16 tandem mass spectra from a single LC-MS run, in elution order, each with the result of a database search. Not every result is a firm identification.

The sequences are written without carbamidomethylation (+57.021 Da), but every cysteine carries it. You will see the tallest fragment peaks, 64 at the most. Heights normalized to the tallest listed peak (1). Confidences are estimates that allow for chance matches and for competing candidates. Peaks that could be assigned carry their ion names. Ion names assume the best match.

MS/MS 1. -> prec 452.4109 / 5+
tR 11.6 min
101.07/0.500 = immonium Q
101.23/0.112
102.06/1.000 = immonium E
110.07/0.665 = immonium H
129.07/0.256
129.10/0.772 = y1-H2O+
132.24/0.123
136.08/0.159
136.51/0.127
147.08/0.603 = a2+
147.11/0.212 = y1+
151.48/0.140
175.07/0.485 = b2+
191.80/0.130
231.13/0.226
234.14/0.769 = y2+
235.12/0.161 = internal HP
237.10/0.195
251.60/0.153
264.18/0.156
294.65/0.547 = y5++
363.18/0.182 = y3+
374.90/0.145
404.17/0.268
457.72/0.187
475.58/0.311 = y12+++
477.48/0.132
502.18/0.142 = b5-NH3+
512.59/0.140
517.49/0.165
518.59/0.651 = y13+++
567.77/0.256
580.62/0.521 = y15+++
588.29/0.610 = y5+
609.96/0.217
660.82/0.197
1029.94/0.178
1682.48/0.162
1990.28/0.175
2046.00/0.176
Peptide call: SSQESGEEARSQEKHPQESK
How sure: 0.90
Modified residues: none | Formula: C89H144N30O39 | Calculated monoisotopic mass: 2257.0207 Da | Order not fixed by the main ion series: Q3-S5, G6-E7, A9-H15, P16-Q17

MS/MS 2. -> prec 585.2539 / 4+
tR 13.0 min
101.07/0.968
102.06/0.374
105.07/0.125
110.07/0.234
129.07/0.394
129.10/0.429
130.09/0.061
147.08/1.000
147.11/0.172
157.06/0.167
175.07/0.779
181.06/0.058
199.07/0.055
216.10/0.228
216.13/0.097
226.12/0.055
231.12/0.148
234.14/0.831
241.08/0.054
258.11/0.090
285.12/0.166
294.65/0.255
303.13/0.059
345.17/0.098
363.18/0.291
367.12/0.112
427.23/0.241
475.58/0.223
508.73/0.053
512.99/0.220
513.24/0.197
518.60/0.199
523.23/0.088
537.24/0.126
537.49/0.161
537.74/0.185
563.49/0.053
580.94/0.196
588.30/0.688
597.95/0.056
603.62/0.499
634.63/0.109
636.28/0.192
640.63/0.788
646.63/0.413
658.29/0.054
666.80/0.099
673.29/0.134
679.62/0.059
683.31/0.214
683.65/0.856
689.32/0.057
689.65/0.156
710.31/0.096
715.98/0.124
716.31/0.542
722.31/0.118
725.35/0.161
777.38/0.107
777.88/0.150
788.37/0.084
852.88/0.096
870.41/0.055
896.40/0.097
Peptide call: unassigned

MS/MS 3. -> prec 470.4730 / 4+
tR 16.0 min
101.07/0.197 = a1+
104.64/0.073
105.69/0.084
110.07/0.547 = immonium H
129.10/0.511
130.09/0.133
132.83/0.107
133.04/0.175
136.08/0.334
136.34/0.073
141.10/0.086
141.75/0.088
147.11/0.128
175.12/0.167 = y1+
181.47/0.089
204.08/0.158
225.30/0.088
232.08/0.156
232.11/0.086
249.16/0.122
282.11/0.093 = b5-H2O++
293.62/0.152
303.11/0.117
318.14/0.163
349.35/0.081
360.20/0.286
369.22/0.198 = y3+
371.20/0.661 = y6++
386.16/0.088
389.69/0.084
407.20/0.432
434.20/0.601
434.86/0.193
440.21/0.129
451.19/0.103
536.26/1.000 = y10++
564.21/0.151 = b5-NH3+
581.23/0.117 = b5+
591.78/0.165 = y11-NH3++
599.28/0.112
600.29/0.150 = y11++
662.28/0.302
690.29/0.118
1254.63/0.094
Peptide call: QEHEGVQGASDSREPPR
How sure: 0.90
Modified residues: none | Formula: C75H119N27O30 | Calculated monoisotopic mass: 1877.8616 Da | Order not fixed by the main ion series: Q1-G5, G8-D11, S12-E14

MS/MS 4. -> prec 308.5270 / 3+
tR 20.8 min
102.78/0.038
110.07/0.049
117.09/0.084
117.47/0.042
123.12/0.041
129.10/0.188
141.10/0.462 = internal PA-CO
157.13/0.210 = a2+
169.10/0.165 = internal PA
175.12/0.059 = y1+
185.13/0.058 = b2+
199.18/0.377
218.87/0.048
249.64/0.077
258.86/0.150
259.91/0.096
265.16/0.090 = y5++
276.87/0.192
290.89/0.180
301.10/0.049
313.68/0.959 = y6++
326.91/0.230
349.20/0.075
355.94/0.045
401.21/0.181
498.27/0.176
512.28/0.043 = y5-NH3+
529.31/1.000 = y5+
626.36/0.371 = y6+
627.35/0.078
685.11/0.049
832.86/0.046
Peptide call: ALLPAVSPR
How sure: 0.55
Alternatives: anything else (0.45)

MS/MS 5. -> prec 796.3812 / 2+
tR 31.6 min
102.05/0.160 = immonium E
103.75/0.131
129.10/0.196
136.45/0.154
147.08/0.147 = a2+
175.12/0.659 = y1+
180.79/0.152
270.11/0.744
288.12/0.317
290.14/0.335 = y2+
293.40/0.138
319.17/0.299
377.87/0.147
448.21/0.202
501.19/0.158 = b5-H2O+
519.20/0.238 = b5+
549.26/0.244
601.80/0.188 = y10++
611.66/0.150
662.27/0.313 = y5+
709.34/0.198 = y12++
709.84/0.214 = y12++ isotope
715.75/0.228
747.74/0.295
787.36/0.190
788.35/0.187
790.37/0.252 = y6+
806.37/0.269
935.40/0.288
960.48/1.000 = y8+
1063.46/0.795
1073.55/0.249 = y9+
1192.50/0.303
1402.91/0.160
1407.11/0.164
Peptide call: SSSQELGLKDQEDR
How sure: 0.99
Modified residues: none | Formula: C63H106N20O28 | Calculated monoisotopic mass: 1590.7485 Da | Order not fixed by the main ion series: S3-Q4, G7-L8, D10-E12

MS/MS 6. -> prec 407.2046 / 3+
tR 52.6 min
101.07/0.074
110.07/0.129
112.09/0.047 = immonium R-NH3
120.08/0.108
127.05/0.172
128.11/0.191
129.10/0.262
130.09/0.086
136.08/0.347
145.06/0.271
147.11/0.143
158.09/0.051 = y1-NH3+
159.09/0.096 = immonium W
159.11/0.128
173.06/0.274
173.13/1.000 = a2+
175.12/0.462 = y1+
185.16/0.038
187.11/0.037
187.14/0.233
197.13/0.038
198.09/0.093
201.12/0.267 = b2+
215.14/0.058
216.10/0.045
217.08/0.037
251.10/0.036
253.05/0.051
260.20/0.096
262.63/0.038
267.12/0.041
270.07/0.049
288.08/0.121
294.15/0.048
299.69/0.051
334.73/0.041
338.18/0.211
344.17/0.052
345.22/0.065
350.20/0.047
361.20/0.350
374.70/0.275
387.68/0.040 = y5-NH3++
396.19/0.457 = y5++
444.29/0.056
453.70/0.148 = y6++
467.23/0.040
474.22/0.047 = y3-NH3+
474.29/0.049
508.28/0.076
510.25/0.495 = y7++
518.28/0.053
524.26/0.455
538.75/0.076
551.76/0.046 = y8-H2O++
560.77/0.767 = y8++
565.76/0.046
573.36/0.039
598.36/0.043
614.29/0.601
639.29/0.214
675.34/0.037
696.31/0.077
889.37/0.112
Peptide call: VTIDNWCRR
How sure: 0.95
Modified residues: only the fixed ones | Formula: C51H82N18O15S | Calculated monoisotopic mass: 1218.5928 Da | Order not fixed by the main ion series: N5-R8

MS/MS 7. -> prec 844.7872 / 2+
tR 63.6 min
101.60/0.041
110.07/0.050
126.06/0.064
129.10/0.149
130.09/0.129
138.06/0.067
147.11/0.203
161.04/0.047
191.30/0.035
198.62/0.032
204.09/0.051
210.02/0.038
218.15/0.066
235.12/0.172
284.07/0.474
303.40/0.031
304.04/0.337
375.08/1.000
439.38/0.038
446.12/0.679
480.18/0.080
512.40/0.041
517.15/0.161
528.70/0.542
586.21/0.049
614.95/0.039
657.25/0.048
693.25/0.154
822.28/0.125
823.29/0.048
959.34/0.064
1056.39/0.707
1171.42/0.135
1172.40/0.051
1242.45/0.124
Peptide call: none found

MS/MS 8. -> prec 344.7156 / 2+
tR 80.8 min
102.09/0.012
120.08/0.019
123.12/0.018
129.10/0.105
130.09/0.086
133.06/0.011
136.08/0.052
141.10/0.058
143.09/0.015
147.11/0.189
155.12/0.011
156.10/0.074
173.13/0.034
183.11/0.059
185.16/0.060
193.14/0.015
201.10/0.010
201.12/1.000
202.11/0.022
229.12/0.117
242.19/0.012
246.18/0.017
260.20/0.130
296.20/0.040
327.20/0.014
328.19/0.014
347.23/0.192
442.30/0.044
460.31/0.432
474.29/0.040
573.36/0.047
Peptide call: unknown

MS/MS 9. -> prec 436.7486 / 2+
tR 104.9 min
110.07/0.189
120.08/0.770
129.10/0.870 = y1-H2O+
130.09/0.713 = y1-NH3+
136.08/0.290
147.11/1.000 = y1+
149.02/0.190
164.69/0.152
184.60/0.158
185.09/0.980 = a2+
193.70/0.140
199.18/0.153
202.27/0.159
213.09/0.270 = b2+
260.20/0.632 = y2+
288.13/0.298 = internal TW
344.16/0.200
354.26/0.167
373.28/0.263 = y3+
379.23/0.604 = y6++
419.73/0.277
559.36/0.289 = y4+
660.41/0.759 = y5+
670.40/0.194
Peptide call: DPTWIIK
How sure: 0.98
Modified residues: none | Formula: C42H65N9O11 | Calculated monoisotopic mass: 871.4804 Da | Order not fixed by the main ion series: none

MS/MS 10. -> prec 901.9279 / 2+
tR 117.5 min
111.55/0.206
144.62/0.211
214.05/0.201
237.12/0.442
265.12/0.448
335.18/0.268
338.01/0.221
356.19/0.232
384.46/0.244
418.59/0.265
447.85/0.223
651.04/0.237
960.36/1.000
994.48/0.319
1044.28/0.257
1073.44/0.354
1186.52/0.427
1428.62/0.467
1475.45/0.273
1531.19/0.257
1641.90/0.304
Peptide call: unidentified

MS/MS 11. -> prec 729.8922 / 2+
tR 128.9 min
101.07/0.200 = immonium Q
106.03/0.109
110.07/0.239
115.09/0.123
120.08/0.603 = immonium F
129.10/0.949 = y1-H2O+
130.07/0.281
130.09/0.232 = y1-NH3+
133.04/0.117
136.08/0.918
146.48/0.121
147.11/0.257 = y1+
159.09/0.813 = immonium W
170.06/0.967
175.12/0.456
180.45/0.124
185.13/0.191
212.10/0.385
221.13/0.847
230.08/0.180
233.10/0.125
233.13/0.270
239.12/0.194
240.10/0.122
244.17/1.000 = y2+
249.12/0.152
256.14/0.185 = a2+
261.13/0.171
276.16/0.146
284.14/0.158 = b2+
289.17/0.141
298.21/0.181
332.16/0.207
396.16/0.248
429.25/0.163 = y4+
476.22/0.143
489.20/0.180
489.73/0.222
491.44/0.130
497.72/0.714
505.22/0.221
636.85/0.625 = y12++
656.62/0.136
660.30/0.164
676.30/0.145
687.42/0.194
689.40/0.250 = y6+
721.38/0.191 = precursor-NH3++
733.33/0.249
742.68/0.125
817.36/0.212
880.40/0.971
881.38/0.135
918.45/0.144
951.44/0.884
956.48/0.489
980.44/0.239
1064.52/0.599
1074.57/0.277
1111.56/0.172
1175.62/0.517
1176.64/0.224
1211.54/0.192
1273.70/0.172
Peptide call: WPTSGQLFLGQPK
How sure: 0.90
Modified residues: none | Formula: C69H103N17O18 | Calculated monoisotopic mass: 1457.7667 Da | Order not fixed by the main ion series: T3-L7, F8-L9, G10-Q11

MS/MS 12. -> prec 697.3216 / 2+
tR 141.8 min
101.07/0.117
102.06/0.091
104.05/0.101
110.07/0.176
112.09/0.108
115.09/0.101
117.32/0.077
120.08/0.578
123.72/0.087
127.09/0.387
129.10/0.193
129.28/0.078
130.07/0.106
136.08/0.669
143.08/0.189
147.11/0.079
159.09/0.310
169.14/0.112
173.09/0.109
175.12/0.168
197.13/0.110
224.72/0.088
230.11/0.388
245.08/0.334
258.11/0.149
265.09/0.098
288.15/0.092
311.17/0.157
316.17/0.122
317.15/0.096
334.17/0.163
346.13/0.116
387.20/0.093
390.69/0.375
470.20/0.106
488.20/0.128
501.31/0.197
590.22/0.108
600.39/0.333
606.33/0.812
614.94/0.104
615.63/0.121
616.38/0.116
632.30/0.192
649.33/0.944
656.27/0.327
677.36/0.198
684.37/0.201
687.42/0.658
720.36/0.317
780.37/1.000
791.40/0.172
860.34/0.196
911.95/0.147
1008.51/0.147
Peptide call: unidentified

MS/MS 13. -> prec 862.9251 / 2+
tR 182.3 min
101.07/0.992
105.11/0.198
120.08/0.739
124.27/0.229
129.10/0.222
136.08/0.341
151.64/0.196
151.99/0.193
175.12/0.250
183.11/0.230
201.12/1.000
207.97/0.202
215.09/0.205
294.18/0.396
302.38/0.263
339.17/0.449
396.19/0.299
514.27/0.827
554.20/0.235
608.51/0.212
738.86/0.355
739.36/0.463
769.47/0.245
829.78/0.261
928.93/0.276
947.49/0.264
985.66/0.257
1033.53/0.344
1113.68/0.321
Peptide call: no peptide assigned

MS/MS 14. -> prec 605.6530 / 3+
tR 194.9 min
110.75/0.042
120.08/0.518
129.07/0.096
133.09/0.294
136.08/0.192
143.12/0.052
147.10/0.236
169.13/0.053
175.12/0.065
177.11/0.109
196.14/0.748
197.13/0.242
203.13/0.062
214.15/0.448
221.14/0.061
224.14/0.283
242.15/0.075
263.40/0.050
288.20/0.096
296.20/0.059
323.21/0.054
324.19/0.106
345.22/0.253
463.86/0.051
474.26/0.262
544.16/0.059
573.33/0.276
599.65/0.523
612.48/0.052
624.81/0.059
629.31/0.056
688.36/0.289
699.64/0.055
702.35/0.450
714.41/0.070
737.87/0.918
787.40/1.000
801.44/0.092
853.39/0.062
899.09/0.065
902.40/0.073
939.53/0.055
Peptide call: no peptide assigned

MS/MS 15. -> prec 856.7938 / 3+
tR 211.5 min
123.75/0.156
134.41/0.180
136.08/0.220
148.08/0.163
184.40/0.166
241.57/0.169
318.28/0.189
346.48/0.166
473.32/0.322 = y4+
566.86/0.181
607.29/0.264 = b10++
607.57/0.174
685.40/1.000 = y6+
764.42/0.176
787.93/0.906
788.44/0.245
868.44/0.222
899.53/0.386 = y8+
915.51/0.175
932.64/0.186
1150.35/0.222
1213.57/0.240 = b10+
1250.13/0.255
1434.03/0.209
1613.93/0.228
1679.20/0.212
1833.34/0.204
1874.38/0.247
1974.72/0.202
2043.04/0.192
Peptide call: [-17.0265]-QEGLRFLEQELETITIPDLRGK
How sure: 0.60
Alternatives: anything else (0.40)

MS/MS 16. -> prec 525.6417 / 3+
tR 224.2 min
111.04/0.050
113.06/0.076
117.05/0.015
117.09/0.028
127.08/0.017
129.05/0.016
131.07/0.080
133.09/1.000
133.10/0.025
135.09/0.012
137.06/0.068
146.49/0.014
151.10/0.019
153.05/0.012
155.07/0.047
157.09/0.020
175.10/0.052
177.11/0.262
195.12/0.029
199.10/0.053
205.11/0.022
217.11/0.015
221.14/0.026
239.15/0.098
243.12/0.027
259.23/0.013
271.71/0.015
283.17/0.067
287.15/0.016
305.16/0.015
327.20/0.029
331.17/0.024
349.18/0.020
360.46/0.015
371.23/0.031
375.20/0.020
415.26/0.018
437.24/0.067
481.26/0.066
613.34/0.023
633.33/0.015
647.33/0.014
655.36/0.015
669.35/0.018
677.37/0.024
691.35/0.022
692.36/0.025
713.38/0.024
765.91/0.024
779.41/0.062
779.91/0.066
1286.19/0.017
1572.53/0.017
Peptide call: no confident match

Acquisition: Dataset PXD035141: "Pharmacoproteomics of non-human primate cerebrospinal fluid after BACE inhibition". Source organism: Macaca mulatta. Conditions of this sample: material: cerebrospinal fluid. Protein digestion was performed with trypsin. Data were collected with HCD fragmentation on Q Exactive.